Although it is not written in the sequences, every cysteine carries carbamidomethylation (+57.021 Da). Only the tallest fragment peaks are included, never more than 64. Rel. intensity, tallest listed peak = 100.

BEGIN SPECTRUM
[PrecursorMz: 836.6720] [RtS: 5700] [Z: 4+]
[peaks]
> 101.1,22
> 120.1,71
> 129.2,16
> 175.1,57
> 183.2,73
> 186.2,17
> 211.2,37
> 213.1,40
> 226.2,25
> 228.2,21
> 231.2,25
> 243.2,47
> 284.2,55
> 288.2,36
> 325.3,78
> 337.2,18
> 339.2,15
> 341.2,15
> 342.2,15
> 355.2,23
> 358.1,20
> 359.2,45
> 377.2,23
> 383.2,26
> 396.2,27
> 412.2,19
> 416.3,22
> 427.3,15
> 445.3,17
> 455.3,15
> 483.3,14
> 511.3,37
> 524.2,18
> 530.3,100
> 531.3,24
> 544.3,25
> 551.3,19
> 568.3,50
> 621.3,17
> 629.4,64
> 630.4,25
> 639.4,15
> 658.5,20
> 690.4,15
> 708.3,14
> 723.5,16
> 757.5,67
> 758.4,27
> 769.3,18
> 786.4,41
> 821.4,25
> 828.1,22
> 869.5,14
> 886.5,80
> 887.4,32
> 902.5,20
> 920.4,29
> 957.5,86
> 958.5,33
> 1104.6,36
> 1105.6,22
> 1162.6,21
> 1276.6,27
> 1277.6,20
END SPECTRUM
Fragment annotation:
175.1,y(1)+ +R
288.2,y(2)+ +I
416.3,y(3)+ +Q
530.3,y(4)+ +N
629.4,y(5)+ +V
757.5,y(6)+ +Q
886.5,y(7)+ +E
957.5,y(8)+ +A
1104.6,y(9)+ +F
1276.6,y(11)+ +GD
377.2,b(3)+ +FTQ
621.3,b(5)+ +PF
708.3,b(6)+ +S
821.4,b(7)+ +L
920.4,b(8)+ +V
1162.6,b(10)+ +NQ
869.5,y(7)-NH3+
359.2,b(3)-H2O+
690.4,b(6)-H2O+
902.5,b(8)-H2O+
120.1,Imm-F
531.3,y(4)+ 13C
630.4,y(5)+ 13C
758.4,y(6)+ 13C
887.4,y(7)+ 13C
958.5,y(8)+ 13C
1105.6,y(9)+ 13C
1277.6,y(11)+ 13C
Peptide call: FTQPFSLVNQPDAVGAPINAGDFAEQVNQIR [99%]
Formula: C149H227N41O47; Mass error: -1.3 ppm; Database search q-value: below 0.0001; Precursor neutral mass: 3342.659 Da

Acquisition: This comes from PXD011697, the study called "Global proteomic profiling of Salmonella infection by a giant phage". Recorded for this sample: organism: Salmonella enterica serovar Typhimurium; material: cells; medium: M9CA medium with glucose. Enzyme used for proteolysis: trypsin. Spectra from Orbitrap Fusion Lumos. Fragment tolerance: 0.5 m/z.